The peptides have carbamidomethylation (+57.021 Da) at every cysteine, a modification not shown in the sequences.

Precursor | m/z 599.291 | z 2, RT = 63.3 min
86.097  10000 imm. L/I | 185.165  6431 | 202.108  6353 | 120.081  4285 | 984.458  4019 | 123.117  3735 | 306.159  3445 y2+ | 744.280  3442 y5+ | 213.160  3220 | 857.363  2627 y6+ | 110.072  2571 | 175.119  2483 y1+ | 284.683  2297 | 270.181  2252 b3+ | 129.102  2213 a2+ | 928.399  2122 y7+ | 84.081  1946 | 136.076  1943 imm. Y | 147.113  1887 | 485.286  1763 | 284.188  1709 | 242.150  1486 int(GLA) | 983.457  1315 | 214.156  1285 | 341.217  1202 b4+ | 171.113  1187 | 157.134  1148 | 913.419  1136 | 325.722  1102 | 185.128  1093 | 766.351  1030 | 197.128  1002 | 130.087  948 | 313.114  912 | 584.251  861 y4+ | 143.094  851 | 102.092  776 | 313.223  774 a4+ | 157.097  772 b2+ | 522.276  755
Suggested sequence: VGLAICYDMR (firm)
Mods: only the fixed ones; Formula: C51H84N14O15S2; Share of listed intensity explained: 39%; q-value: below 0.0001; Protein: Deaminated glutathione amidase (Nit1, Q8VDK1)

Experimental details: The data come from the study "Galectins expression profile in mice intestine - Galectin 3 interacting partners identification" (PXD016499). The origin of the sample is Mus musculus. The sample: strain: C57BL/6; material: jejunum enterocytes. The proteins had been digested by trypsin. Fragmented by HCD.